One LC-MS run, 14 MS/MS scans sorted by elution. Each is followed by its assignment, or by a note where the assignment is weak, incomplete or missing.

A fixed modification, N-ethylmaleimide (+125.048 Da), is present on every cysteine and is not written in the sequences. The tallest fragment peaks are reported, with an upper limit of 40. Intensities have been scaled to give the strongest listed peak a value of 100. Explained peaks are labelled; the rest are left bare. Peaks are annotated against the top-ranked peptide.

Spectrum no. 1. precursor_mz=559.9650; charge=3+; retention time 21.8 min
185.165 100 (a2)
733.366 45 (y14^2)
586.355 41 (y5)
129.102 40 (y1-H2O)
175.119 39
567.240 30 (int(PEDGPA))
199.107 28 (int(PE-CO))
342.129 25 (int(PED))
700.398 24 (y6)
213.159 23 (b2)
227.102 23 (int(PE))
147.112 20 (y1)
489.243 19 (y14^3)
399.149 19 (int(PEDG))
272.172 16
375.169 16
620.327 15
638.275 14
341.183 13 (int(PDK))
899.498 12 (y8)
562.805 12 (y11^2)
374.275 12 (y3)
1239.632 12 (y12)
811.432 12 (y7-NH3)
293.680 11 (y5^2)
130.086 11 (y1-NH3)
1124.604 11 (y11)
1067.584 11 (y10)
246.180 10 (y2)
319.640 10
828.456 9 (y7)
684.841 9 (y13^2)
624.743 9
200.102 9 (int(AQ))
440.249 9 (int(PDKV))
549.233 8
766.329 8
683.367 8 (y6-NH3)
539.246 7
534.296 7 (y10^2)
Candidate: VIPEDGPAAQNPDKVK (confidence 99%)
Intensity explained: 81%

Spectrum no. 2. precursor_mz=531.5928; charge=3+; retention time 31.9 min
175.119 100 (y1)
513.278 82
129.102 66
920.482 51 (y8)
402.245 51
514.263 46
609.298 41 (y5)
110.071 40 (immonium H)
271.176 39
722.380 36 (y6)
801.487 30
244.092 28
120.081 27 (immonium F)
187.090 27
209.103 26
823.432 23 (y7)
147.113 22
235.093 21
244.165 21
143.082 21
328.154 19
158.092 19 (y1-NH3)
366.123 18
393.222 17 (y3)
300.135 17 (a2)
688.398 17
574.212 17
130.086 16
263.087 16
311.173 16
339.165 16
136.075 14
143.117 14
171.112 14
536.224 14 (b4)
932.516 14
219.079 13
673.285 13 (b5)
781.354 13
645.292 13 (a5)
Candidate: VCHAHPTLSEAFR (confidence 99%)
Intensity explained: 37% | Source protein: Dihydrolipoyl dehydrogenase, mitochondrial (Dld, Q6P6R2) | Position in protein: 483-495

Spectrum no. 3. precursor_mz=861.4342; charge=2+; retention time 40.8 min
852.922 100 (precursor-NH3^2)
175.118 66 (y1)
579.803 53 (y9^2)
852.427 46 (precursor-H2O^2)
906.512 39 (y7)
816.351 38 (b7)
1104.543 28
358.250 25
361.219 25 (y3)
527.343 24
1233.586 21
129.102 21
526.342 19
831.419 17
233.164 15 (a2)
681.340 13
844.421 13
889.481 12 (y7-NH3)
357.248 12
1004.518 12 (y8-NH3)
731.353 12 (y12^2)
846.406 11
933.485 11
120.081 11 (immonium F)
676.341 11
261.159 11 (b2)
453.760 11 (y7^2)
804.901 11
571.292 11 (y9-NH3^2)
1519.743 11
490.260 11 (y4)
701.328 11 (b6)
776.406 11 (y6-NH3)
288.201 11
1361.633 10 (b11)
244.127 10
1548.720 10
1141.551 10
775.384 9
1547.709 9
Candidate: IFSSEHDIFRESVR (confidence 99%)
Intensity explained: 62% | Source protein: Long-chain specific acyl-CoA dehydrogenase, mitochondrial (Acadl, P15650) | Position in protein: 52-65

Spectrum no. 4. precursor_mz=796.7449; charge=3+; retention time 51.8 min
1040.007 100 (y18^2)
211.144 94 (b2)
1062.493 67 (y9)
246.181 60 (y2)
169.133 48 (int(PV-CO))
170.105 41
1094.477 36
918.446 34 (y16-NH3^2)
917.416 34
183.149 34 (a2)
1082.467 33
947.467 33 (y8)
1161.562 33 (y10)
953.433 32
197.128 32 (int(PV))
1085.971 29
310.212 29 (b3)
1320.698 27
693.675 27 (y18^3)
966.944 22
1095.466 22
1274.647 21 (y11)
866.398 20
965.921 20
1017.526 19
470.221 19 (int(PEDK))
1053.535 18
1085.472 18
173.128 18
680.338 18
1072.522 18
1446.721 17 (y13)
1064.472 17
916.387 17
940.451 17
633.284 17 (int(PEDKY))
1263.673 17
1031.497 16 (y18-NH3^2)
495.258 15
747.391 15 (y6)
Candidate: IPVPEDKYTALVDAEEKEDVK (confidence 90%)
Intensity explained: 58% | Source protein: ATP synthase peripheral stalk subunit d, mitochondrial (Atp5pd, P31399) | Position in protein: 79-99
Probably mixed in: SGKGPILMELQTYR [z=2] - 940.451 y7 | 1053.535 y8 | 1263.673 y10 | 1320.698 y11

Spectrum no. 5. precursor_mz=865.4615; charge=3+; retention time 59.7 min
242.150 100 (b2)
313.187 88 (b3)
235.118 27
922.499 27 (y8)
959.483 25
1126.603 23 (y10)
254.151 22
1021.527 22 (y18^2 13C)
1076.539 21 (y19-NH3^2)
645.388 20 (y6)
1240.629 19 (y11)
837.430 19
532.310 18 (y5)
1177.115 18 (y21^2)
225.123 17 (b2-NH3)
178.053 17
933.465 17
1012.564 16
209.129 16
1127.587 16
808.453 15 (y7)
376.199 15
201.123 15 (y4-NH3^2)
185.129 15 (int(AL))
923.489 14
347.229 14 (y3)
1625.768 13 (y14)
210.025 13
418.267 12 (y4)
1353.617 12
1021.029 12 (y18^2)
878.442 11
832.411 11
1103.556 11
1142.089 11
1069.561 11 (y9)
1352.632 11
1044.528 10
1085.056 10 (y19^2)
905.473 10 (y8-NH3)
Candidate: LQALQSSLKEQQNGFNYLNATVK (confidence 99%)
Intensity explained: 63% | Source protein: Dystrophin (Dmd, P11530) | Position in protein: 983-1005

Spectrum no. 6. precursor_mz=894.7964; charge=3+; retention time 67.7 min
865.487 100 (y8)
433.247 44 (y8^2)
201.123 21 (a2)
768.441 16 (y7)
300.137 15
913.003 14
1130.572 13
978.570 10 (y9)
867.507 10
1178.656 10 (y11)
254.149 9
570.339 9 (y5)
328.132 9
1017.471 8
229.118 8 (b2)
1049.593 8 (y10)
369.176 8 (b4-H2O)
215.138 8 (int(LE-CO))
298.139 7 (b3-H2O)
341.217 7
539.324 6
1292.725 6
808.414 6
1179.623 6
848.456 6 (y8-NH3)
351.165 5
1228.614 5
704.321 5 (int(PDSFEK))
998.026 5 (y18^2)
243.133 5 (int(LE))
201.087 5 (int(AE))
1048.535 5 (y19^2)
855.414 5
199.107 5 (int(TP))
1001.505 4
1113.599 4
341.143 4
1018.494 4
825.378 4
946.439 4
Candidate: EVSAAETPDSFEKLEALPPTPGQLR (confidence 90%)
Intensity explained: 65% | Source protein: RGD1563224 protein (Tmem65, A1L1L9) | Position in protein: 112-136

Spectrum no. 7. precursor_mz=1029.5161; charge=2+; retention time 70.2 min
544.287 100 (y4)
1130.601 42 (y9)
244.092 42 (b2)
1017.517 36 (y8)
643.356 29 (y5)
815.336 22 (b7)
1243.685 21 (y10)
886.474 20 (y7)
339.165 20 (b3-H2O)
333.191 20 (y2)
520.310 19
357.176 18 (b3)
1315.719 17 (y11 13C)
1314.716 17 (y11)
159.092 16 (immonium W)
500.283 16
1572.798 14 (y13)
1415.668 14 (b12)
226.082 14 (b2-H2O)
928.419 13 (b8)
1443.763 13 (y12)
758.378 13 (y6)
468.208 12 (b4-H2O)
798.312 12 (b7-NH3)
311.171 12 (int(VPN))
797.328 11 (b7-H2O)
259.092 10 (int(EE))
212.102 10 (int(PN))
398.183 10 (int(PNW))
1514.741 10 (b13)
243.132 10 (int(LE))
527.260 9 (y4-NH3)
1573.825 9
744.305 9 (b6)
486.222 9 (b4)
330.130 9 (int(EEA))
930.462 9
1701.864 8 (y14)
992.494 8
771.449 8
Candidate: ENLEEEAIIMKDVPNWK (confidence 99%)
Intensity explained: 90%

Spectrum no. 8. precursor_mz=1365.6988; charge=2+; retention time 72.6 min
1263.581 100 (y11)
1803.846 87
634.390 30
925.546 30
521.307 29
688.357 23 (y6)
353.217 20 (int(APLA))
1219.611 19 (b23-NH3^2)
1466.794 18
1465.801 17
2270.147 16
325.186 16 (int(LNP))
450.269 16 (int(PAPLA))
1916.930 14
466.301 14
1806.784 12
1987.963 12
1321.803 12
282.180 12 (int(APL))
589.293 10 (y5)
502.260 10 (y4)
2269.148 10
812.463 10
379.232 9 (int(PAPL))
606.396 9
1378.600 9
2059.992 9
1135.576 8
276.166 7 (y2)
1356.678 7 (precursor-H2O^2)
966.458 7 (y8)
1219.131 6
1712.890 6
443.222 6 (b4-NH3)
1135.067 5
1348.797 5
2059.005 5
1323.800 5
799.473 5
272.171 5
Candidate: YKPAPLATLPSTLNPAEYDVSPETR (confidence 90%)
Intensity explained: 40% | Source protein: NADH dehydrogenase [ubiquinone] 1 beta subcomplex subunit 4 (LOC120094308, A0A8I6APG8) | Position in protein: 6-30

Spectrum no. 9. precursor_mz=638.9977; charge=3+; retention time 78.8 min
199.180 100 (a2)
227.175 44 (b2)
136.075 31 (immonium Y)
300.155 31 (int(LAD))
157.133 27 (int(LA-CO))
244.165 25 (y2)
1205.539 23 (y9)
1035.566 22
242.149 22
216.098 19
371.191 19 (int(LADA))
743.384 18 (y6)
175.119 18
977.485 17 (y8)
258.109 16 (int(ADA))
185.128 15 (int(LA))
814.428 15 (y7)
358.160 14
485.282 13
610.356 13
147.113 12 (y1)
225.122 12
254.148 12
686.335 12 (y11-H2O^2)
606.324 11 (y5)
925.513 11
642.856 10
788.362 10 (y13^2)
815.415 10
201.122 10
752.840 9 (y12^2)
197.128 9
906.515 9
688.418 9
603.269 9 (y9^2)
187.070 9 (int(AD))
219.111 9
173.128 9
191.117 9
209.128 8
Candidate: LILADALCYAHTFNPK (confidence 99%)
Intensity explained: 65% | Source protein: Cytosol aminopeptidase (Lap3, Q68FS4) | Position in protein: 369-384

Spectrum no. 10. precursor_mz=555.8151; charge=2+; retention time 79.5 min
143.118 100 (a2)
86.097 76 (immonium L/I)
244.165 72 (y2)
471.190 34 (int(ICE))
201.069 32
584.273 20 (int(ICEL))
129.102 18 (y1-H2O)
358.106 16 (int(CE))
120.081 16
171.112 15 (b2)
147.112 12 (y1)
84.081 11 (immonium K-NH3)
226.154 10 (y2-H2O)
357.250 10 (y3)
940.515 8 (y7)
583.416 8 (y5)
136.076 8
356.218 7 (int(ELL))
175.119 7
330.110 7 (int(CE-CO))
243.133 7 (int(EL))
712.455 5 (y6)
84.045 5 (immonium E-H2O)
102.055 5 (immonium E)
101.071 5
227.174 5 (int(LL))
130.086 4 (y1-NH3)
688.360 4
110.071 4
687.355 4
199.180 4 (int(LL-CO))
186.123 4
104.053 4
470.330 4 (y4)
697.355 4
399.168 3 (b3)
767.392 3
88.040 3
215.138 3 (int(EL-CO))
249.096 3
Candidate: GICELLIPK (confidence 99%)
Intensity explained: 82% | Source protein: Myomesin 2 (Myom2, A0A8I6AC90) | Position in protein: 1241-1249

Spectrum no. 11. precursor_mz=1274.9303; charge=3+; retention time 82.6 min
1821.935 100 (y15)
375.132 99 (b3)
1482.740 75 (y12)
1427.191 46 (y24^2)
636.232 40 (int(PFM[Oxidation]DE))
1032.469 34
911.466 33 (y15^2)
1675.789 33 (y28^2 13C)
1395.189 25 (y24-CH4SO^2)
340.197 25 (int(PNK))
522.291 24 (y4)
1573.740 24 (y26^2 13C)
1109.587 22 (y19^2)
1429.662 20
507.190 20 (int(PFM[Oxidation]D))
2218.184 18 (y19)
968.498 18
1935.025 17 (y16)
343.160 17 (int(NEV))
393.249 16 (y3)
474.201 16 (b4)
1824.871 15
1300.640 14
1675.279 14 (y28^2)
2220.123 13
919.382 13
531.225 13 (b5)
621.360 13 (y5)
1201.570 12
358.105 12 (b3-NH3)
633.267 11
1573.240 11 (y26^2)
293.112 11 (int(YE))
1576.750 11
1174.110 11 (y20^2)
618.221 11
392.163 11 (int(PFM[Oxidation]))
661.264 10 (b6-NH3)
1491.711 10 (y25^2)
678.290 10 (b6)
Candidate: MNEVGFYEPFM[Oxidation]DEPSVIPNKPYTEEELVEFVK (confidence 90%)
Intensity explained: 82% | Source protein: Calsequestrin-2 (Casq2, P51868) | Position in protein: 211-242

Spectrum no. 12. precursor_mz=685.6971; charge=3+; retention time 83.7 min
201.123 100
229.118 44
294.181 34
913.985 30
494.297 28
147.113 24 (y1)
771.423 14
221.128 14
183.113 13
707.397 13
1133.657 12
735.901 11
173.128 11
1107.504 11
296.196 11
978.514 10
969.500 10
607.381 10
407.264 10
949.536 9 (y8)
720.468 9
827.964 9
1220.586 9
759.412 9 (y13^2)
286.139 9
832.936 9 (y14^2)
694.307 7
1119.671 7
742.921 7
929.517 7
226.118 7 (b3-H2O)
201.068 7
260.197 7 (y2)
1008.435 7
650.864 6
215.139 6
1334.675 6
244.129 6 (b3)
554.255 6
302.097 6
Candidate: AATFFGCIGIDKFGEILK (confidence 90%)
Intensity explained: 13% | Source protein: Adenosine kinase (Adk, Q64640) | Position in protein: 99-116

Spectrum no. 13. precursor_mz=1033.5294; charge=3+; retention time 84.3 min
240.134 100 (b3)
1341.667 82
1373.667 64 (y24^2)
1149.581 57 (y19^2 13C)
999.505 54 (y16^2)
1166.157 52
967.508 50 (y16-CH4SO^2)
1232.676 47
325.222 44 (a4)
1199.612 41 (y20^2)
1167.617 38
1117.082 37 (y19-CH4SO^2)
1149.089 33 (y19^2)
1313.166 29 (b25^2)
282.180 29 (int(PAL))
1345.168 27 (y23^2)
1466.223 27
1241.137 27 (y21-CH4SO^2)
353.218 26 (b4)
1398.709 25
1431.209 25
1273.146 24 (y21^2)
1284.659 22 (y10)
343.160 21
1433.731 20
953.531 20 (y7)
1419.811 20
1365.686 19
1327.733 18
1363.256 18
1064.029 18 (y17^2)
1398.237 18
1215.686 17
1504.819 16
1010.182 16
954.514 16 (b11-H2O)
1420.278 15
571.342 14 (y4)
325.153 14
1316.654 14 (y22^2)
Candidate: APALGGSFTGLEPM[Oxidation]GLIWAMEPERPLWR (confidence 70%); else APALGGSFTGLEPMGLIWAM[Oxidation]EPERPLWR (confidence 20%)
These differ only in where the modification sits.
Source protein: Acyl-coenzyme A thioesterase 2, mitochondrial (Acot2, O55171) | Position in protein: 106-133

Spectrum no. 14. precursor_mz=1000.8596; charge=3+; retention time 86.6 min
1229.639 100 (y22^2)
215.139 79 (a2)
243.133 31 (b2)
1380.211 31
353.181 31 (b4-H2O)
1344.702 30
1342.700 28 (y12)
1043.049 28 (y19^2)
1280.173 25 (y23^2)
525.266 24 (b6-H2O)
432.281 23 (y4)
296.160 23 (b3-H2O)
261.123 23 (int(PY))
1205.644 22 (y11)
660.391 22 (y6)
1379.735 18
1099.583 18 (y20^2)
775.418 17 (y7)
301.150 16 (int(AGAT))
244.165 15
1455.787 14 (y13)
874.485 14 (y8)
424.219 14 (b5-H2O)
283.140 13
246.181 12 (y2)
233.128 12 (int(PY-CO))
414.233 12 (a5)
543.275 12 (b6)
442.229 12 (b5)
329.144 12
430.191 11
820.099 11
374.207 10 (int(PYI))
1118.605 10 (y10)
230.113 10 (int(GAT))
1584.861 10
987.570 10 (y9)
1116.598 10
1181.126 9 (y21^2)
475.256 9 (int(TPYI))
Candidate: EIAGATPYITAAEEKLHSMIVDLDSVVK (confidence 99%)
Intensity explained: 81% | Source protein: MICOS complex subunit Mic60 (Immt, Q3KR86) | Position in protein: 268-295

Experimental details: The sample under study is from Rattus norvegicus. Experimental condition: material: cardiac mitochondria; treatment: ex vivo ischemia-reperfusion; medium: hyperglycemic Krebs-Henseleit buffer. Enzyme: trypsin. Analysis was carried out on Q Exactive HF.